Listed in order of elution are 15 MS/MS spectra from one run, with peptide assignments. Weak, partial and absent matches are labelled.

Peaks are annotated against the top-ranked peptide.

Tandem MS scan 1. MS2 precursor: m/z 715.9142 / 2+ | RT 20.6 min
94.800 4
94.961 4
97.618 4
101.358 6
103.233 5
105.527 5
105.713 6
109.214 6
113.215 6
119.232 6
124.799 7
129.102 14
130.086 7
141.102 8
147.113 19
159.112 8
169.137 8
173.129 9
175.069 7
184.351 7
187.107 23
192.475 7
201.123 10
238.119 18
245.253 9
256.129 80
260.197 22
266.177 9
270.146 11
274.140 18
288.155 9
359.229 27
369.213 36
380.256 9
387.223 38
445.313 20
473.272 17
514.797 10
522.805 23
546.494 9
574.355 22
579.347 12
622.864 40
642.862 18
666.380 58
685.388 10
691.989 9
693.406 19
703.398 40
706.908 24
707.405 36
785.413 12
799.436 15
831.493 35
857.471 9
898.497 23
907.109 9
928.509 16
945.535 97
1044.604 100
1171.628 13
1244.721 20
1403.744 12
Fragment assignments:
129.102: y1-18
130.086: y1-17
147.113: y1
159.112: a2
173.129: internal SI-28
175.069: internal SS
187.107: b2
201.123: internal SI
256.129: b3-18
260.197: y2
270.146: internal SSI-18
274.140: b3
288.155: internal SSI
359.229: a4
369.213: b4-18
387.223: b4
445.313: y3
473.272: y7(2+)
522.805: y8(2+)
574.355: y4
579.347: y9(2+)
622.864: y10(2+)
642.862: b11(2+)
666.380: y11(2+)
685.388: y5-18
703.398: y5
706.908: parent-18(2+)
707.405: parent-17(2+)
831.493: y6
857.471: b8
928.509: y7-17
945.535: y7
1044.604: y8
1171.628: b10
1244.721: y10
Putative peptide: VSSIVNKEEK[Carbamidomethyl]IK
P(correct): 75%
Alternative assignments: none

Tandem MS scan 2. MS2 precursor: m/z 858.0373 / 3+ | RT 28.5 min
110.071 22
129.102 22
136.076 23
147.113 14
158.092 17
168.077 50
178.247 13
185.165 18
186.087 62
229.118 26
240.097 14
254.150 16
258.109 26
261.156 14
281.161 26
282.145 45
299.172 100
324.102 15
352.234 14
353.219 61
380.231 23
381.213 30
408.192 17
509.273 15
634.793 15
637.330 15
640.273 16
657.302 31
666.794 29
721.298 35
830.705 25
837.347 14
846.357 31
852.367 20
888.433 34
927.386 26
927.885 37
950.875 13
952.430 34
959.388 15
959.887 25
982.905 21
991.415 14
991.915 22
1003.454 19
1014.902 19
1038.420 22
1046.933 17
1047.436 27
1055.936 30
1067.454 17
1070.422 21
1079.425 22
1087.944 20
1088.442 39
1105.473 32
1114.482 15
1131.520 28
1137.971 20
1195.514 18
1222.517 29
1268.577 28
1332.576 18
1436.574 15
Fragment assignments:
110.071: immonium H
129.102: y1-18
136.076: immonium Y
147.113: y1
158.092: a2
168.077: b2-18
186.087: b2
229.118: internal VE
240.097: internal EQ-18
258.109: internal EQ
261.156: y2
281.161: b3-18
282.145: b3-17
299.172: b3
324.102: internal YC[Carbamidomethyl]
380.231: b4-18
381.213: b4-17
408.192: y3
509.273: b5-18
634.793: y10-64(2+)
637.330: b6-18
666.794: y10(2+)
721.298: y5-18
852.367: parent-17(3+)
888.433: y7-64
927.386: y14-64(2+)
927.885: y14-64(2+) M+1
950.875: y14-17(2+)
952.430: y7
959.388: y14(2+)
959.887: y14(2+) M+1
1003.454: y8-64
1014.902: y15-17(2+)
1055.936: y16-64(2+)
1067.454: y8
1079.425: y16-17(2+)
1087.944: y16(2+)
1088.442: y16(2+) M+1
1131.520: y9-64
1195.514: y9
1222.517: y19(2+)
1268.577: y10-64
1332.576: y10
Putative peptide: QGLVEQYC[Carbamidomethyl]FDHQDGRW[Oxidation]EM[Oxidation]NK
P(correct): 70%
Alternative assignments: none

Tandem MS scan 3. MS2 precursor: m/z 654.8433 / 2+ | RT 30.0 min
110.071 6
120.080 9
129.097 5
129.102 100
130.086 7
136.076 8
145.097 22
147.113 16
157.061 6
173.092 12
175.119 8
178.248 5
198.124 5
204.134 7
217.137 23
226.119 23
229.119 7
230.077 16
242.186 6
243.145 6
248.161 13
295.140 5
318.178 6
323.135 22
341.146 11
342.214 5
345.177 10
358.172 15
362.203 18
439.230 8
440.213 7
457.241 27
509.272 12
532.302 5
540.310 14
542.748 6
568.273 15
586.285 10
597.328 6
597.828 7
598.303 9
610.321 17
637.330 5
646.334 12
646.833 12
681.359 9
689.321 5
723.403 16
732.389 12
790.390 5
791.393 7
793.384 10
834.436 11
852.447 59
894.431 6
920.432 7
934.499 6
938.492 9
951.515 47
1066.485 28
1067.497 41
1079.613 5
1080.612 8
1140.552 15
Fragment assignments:
120.080: immonium F
129.102: y1-18
130.086: y1-17
147.113: y1
229.119: internal VE
230.077: b2
243.145: internal NK
248.161: y2
341.146: b3-17
342.214: internal NKV
345.177: y3-17
358.172: b3
362.203: y3
439.230: b4-18
440.213: b4-17
457.241: b4
509.272: y4
540.310: y9(2+)
568.273: b5-18
586.285: b5
597.328: y10(2+)
597.828: y10(2+) M+1
610.321: y5
646.334: parent-17(2+)
646.833: parent-17(2+) M+1
681.359: b6-18
723.403: y6
834.436: y7-18
852.447: y7
951.515: y8
1079.613: y9
Putative peptide: N[Deamidated]NKVELTFNTK
P(correct): 85%
Alternative assignments: NN[Deamidated]KVELTFNTK [10%]
The fragments leave the site open.
Species: Prevotella intermedia
Order not fixed by the main ion series: none

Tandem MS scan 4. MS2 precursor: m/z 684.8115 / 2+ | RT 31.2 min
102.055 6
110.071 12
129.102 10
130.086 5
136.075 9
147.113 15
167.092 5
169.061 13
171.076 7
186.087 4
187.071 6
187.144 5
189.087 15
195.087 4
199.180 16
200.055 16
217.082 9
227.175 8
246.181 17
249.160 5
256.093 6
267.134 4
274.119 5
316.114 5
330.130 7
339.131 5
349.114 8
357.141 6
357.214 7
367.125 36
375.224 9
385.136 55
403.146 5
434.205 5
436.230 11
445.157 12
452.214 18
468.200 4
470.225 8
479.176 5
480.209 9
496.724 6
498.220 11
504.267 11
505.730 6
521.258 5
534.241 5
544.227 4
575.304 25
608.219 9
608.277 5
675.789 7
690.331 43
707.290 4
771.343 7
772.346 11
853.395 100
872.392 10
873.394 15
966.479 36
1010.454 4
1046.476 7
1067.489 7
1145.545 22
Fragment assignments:
102.055: a1
129.102: y1-18
130.086: y1-17
136.075: immonium Y
147.113: y1
169.061: b2-18
187.071: b2
189.087: internal ST[Formyl]-28
217.082: internal ST[Formyl]
246.181: y2
256.093: b3-18
316.114: internal DAE
330.130: internal AEE
357.214: y3-18
375.224: y3
385.136: b4-18
403.146: b4
445.157: internal DAEE
479.176: internal YDAE
498.220: b5-18
504.267: y4
575.304: y5
690.331: y6
853.395: y7
966.479: y8
Putative peptide: EGST[Formyl]IYDAEEVK
P(correct): 80%
Alternative assignments: EGS[Formyl]TIYDAEEVK [10%]
The fragments leave the site open.
Species: Prevotella intermedia

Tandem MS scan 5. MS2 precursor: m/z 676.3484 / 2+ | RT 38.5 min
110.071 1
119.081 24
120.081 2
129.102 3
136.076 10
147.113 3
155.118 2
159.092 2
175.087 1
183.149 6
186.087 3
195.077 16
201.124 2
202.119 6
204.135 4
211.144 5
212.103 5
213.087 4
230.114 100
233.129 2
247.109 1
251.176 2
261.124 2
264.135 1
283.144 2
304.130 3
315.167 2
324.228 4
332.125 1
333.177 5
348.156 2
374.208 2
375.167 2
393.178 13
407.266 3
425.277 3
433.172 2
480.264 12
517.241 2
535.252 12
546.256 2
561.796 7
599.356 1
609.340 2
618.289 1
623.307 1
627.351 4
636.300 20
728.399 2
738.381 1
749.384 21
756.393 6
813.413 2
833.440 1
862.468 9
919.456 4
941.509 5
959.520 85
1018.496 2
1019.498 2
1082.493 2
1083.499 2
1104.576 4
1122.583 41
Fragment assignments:
129.102: y1-18
136.076: immonium Y
147.113: y1
159.092: immonium W
183.149: internal PI-28
202.119: a2
204.135: y2
211.144: internal PI
212.103: b2-18
213.087: b2-17
230.114: b2
233.129: internal YP-28
261.124: internal YP
304.130: internal TW[Oxidation]
315.167: y3-18
324.228: internal PIL
332.125: internal W[Oxidation]E
333.177: y3
374.208: internal YPI
375.167: b3-18
393.178: b3
425.277: internal PILT
433.172: internal TW[Oxidation]E
480.264: y8(2+)
517.241: y4-18
535.252: y4
546.256: internal LTW[Oxidation]E
561.796: y9(2+)
618.289: y5-18
627.351: internal PILTW[Oxidation]
636.300: y5
749.384: y6
756.393: internal PILTW[Oxidation]E
862.468: y7
941.509: y8-18
959.520: y8
1104.576: y9-18
1122.583: y9
Putative peptide: TQYPILTW[Oxidation]EGK
P(correct): 75%
Alternative assignments: none

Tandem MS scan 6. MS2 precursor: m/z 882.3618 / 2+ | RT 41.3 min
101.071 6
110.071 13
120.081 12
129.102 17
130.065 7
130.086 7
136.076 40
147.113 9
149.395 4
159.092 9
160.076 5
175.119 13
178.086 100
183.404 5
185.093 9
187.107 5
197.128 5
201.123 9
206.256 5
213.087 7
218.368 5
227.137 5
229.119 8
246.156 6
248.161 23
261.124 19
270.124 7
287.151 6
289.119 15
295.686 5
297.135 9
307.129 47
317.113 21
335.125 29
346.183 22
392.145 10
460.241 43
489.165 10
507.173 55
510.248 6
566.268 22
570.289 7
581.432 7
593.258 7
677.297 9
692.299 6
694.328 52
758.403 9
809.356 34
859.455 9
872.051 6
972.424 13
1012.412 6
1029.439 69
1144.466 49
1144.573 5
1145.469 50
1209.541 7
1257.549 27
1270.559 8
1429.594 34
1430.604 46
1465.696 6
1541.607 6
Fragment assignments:
101.071: immonium Q
136.076: immonium Y
175.119: y1
178.086: a1
201.123: internal DL-28
229.119: internal DL
307.129: a2
317.113: b2-18
335.125: b2
346.183: y3
392.145: b3
489.165: b4-18
507.173: b4
566.268: y5
677.297: y6-17
694.328: y6
809.356: y7
972.424: y8
1012.412: y9-17
1029.439: y9
1144.466: y10
1145.469: y10 M+1
1257.549: y11
1429.594: y13
1430.604: y13 M+1
1541.607: y14-17
Putative peptide: [Acetyl]-YEGDLDGYDQGYGNR
P(correct): 80%
Alternative assignments: none

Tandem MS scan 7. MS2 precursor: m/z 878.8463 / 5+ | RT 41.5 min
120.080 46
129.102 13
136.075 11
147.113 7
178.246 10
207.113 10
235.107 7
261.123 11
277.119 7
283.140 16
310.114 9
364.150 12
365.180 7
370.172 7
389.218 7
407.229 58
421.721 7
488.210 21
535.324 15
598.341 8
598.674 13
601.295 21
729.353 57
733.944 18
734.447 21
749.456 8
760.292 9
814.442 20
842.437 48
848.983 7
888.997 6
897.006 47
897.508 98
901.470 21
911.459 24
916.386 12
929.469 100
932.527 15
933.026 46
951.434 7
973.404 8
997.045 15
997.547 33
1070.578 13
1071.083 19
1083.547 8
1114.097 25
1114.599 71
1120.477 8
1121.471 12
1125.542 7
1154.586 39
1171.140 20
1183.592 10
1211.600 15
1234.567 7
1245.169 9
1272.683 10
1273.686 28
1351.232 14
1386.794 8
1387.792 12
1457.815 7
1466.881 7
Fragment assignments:
120.080: immonium F
129.102: y1-18
136.075: immonium Y
147.113: y1
207.113: internal SF-28
235.107: internal SF
261.123: internal PY
277.119: internal FE
283.140: internal PGQ
364.150: internal SFE
365.180: b6(2+)
370.172: internal SPGQ
389.218: y3-18
407.229: y3
421.721: b7(2+)
488.210: b4
535.324: y4
598.341: y15(3+)
598.674: y15(3+) M+1
601.295: b5
729.353: b6
733.944: y12(2+)
734.447: y12(2+) M+1
749.456: y6
814.442: a7
842.437: b7
897.006: y15(2+)
897.508: y15(2+) M+1
901.470: a8
911.459: b8-18
929.469: b8
932.527: y16(2+)
933.026: y16(2+) M+1
951.434: b18(2+)
997.045: y17(2+)
997.547: y17(2+) M+1
1070.578: y18(2+)
1071.083: y18(2+) M+1
1083.547: b10
1114.097: y19(2+)
1114.599: y19(2+) M+1
1211.600: b11
1272.683: y22(2+)
1466.881: y12
Putative peptide: TRDDIQLSPGQSM[Oxidation]QDGVGFISFEAPNDTRPHIITIKPYK isolated at M+2
P(correct): 98%
Alternative assignments: none
Order not fixed by the main ion series: T1-D4, P9-G10, S12-V17, F19-I20, P25-D27, T28-I33, T34-I35, P37-Y38

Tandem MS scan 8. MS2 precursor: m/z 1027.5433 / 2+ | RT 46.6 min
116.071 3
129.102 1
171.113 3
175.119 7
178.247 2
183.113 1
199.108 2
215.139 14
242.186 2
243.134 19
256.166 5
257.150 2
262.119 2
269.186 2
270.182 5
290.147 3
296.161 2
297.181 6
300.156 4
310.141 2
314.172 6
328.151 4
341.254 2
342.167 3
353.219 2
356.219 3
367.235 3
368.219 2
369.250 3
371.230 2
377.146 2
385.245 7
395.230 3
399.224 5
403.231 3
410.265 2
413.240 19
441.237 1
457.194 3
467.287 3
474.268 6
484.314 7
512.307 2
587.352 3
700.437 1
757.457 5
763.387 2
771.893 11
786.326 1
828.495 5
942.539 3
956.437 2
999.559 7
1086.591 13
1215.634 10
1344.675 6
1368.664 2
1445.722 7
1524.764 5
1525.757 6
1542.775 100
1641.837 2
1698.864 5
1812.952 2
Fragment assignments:
171.113: internal LG
175.119: y1
199.108: internal PT
215.139: a2
243.134: b2
257.150: internal E[Methyl]L
270.182: internal LGV
290.147: y2
296.161: internal E[Methyl]LG-18
300.156: internal AID
310.141: internal PTE-18
314.172: internal E[Methyl]LG
328.151: internal PTE
356.219: b3
367.235: internal LGVP
385.245: a4
395.230: b4-18
403.231: y3
413.240: b4
457.194: internal PTEE
474.268: y4
484.314: a5
512.307: b5
587.352: y5
700.437: y6
757.457: y7
771.893: y15(2+)
828.495: y8
942.539: y9
999.559: y10
1086.591: y11
1215.634: y12
1344.675: y13
1445.722: y14
1524.764: y15-18
1525.757: y15-17
1542.775: y15
1641.837: y16
1698.864: y17
Putative peptide: VE[Methyl]LGVPTEESGNAGLLAIDR
P(correct): 90%
Alternative assignments: none
Order not fixed by the main ion series: V1-E2

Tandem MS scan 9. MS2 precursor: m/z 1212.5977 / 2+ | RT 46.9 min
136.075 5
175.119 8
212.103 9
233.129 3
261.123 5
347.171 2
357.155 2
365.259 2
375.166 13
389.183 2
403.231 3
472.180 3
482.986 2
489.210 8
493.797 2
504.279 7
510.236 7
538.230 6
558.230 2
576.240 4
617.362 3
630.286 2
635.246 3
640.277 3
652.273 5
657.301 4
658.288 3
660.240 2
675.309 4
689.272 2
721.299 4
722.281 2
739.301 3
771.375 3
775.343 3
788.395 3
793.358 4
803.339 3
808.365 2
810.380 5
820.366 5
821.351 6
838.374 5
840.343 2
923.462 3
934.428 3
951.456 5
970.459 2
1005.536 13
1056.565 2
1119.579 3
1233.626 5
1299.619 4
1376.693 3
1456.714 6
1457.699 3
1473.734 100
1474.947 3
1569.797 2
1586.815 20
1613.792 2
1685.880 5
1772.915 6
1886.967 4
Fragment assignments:
136.075: immonium Y
175.119: y1
212.103: internal PN
233.129: a2
261.123: b2
347.171: a3
357.155: b3-18
375.166: b3
389.183: internal PYQ
403.231: y3
489.210: internal PNYN
504.279: y4
510.236: a4
538.230: b4
576.240: internal PNYNS
617.362: y5
635.246: b5-17
652.273: b5
675.309: internal PNYNSV
721.299: b6-18
722.281: b6-17
739.301: b6
810.380: a7
820.366: b7-18
821.351: b7-17
838.374: b7
923.462: a8
934.428: b8-17
951.456: b8
1005.536: y8
1119.579: y9
1233.626: y10
1456.714: y12-17
1473.734: y12
1569.797: y13-17
1586.815: y13
1685.880: y14
1772.915: y15
1886.967: y16
Putative peptide: YPNYNSVIPE[Methyl]NNPYQITIDR
P(correct): 90%
Alternative assignments: none
Species: Prevotella intermedia
Order not fixed by the main ion series: Y1-P2, P9-E10, P13-Q15, I18-D19

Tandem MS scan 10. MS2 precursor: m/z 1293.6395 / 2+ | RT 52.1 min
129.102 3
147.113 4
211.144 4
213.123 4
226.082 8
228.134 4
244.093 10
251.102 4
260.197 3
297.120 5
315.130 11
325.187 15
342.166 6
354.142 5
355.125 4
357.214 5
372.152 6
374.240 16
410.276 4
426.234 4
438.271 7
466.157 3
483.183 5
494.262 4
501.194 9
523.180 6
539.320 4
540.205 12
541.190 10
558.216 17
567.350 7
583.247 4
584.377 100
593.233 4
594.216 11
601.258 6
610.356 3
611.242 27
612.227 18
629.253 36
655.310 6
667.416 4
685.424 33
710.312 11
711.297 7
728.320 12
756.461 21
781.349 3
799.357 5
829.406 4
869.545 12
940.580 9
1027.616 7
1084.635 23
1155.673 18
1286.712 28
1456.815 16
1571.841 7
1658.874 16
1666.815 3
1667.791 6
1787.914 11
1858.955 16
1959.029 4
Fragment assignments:
129.102: y1-18
147.113: y1
211.144: internal PI
226.082: b2-18
228.134: internal IN
244.093: b2
260.197: y2
297.120: b3-18
315.130: b3
325.187: internal PIN
354.142: b4-18
355.125: b4-17
357.214: y3-17
372.152: b4
374.240: y3
426.234: internal TPIN
438.271: internal PINL
483.183: b5-18
501.194: b5
540.205: b6-18
541.190: b6-17
558.216: b6
567.350: y5-17
584.377: y5
601.258: a7
611.242: b7-18
612.227: b7-17
629.253: b7
667.416: y6-18
685.424: y6
710.312: b8-18
711.297: b8-17
728.320: b8
756.461: y7
781.349: b9-18
799.357: b9
869.545: y8
940.580: y9
1027.616: y10
1084.635: y11
1155.673: y12
1286.712: y13
1456.815: y15
1571.841: y16
1658.874: y17
1787.914: y18
1858.955: y19
Putative peptide: [Acetyl]-SNAGEGAVAESDGIMAGSALATPINLK
P(correct): 55%
Alternative assignments: none

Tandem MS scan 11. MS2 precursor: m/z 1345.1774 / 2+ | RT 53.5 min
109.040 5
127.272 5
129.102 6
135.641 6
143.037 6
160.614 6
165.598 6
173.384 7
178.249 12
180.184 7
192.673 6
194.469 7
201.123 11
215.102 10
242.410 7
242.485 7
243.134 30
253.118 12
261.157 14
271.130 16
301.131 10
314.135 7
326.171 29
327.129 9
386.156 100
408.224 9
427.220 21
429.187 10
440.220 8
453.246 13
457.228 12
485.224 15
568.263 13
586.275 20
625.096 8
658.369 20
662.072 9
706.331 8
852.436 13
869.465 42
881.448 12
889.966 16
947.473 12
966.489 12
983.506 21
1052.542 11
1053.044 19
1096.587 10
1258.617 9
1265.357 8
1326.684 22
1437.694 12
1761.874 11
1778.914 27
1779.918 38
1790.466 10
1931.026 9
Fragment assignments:
129.102: y1-18
201.123: internal VT
215.102: internal DV
243.134: a2
253.118: b2-18
261.157: y2
271.130: b2
326.171: internal PID
327.129: internal DPN
386.156: b3
408.224: y3
427.220: internal TPID
453.246: internal PNLQ
457.228: a4
485.224: b4
568.263: b5-18
586.275: b5
658.369: y5
852.436: y7-17
869.465: y7
881.448: y15-17(2+)
889.966: y15(2+)
947.473: y16(2+)
966.489: y8-17
983.506: y8
1052.542: y18(2+)
1053.044: y18(2+) M+1
1096.587: y9
1326.684: y11
1437.694: y12-17
1761.874: y15-17
1778.914: y15
1779.918: y15 M+1
Putative peptide: [Acetyl]-DLDVTPIDPNLQTEINPNHLFNK
P(correct): 85%
Alternative assignments: none
Order not fixed by the main ion series: D1-L2, P6-I7, P9-Q12, T13-E14, P17-N18, H19-L20, N22-K23

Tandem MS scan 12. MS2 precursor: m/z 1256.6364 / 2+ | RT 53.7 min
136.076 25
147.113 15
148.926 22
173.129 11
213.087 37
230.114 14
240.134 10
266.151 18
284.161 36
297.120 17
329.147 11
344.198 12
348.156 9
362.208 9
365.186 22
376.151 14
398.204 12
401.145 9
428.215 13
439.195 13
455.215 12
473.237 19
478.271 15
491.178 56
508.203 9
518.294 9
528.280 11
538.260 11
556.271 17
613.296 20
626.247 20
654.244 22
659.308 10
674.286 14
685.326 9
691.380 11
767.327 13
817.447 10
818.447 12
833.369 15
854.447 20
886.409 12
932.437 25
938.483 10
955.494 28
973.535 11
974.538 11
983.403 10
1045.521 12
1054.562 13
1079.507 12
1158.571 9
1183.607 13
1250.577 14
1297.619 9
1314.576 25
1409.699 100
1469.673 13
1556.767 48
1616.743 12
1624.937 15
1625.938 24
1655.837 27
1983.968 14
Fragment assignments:
136.076: immonium Y
147.113: y1
173.129: a2
284.161: b3-18
329.147: internal N[Deamidated]GGV
344.198: internal VFP
348.156: y3-17
365.186: y3
455.215: internal PEEV
473.237: internal VFPE
478.271: y4
691.380: y6
854.447: y7
955.494: y8
1054.562: y9
1183.607: y10
1409.699: y12
1556.767: y13
1655.837: y14
1983.968: y18
Putative peptide: ISTVGAN[Deamidated]GGVVFPEEVTYNVISMK
P(correct): 90%
Alternative assignments: none
Order not fixed by the main ion series: I1-A6, N7-V10, P13-E14, N19-V20, S22-M23

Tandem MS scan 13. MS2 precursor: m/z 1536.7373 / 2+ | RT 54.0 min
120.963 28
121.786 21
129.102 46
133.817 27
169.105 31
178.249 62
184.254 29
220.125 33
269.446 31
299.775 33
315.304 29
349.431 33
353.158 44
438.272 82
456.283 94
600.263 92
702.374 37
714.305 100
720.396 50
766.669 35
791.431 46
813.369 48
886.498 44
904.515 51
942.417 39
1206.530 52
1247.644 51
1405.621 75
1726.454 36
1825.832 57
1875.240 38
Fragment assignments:
353.158: internal NHT
438.272: b4-18
456.283: b4
600.263: y5
702.374: b6-18
714.305: y6
720.396: b6
791.431: b7
813.369: y7
886.498: b8-18
904.515: b8
942.417: y8
1206.530: y10
1247.644: b11
1405.621: y12
1825.832: y16
Putative peptide: VDKLTYALDEVGYSIAQTYEVNHTE[Methyl]EA
P(correct): 20%
Alternative assignments: VDKLTYALDEVGYSIAQTYEVNHTEE[Methyl]A [20%]
The fragments leave the site open.

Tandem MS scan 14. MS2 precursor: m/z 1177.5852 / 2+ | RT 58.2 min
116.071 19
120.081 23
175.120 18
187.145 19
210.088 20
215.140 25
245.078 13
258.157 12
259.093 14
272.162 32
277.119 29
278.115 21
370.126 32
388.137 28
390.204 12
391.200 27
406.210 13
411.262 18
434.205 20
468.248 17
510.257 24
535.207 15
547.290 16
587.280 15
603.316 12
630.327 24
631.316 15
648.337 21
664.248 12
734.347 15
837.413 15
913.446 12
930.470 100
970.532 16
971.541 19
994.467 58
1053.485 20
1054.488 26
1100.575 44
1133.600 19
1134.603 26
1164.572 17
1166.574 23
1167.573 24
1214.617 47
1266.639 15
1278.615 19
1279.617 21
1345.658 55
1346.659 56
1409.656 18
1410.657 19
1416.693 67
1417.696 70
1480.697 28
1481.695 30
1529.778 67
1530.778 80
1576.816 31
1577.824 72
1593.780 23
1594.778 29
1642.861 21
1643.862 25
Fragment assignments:
120.081: immonium F
175.120: y1
187.145: a2
215.140: b2
258.157: y2-64
272.162: b3
468.248: b5-17
587.280: y5-64
630.327: b6-18
631.316: b6-17
648.337: b6
734.347: y6-64
930.470: y8-64
994.467: y8
1100.575: y10-64
1164.572: y10
1214.617: y11-64
1278.615: y11
1279.617: y11 M+1
1345.658: y12-64
1346.659: y12-64 M+1
1409.656: y12
1410.657: y12 M+1
1416.693: y13-64
1417.696: y13-64 M+1
1480.697: y13
1481.695: y13 M+1
1529.778: y14-64
1530.778: y14-64 M+1
1593.780: y14
1594.778: y14 M+1
1642.861: y15-64
1643.862: y15-64 M+1
Putative peptide: TLGVNYILAMNGLPVFAEEM[Oxidation]R
P(correct): 90%
Alternative assignments: none
Order not fixed by the main ion series: T1-L2, V4-Y6, G12-L13, P14-M20

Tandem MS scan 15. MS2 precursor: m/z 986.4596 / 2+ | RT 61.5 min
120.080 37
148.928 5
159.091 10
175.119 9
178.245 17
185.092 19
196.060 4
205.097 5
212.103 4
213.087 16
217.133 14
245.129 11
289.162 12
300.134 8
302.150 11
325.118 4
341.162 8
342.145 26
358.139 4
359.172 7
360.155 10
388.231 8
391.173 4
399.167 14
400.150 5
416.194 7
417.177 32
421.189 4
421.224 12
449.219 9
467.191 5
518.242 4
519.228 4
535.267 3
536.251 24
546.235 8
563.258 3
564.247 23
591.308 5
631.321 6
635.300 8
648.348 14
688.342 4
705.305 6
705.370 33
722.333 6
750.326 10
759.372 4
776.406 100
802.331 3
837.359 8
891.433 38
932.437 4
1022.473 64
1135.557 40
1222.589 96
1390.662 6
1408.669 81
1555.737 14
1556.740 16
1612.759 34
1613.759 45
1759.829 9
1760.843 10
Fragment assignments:
120.080: immonium F
159.091: immonium W
175.119: y1
185.092: a2
196.060: b2-17
205.097: internal FG
213.087: b2
217.133: internal PF-28
245.129: internal PF
289.162: y2
302.150: internal PFG
342.145: b3-18
360.155: b3
388.231: y3
399.167: b4-18
400.150: b4-17
417.177: b4
421.189: internal FWS
449.219: internal PFGF
518.242: internal WSIM
536.251: a5
546.235: b5-18
564.247: b5
631.321: y5-17
635.300: internal PFGFW
648.348: y5
688.342: y6-17
705.370: y6
722.333: a6
750.326: b6
759.372: y7-17
776.406: y7
837.359: b7
891.433: y8
932.437: b8-18
1022.473: y9
1135.557: y10
1222.589: y11
1390.662: y12-18
1408.669: y12
1555.737: y13
1556.740: y13 M+1
1612.759: y14
1613.759: y14 M+1
1759.829: y15
1760.843: y15 M+1
Putative peptide: N[Deamidated]PFGFWSIMDAGPYVNR
P(correct): 95%
Alternative assignments: none
Order not fixed by the main ion series: N1-P2, P13-Y14

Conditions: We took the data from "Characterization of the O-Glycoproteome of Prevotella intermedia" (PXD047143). Species of origin: Prevotella intermedia ATCC 25611 = DSM 20706. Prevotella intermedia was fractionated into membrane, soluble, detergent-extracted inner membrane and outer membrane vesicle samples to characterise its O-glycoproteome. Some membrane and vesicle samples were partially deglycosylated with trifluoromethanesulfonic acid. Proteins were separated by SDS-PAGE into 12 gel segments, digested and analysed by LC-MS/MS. The sample: strain: ATCC 25611. Digestion protease: trypsin. Instrument: Orbitrap Fusion Lumos.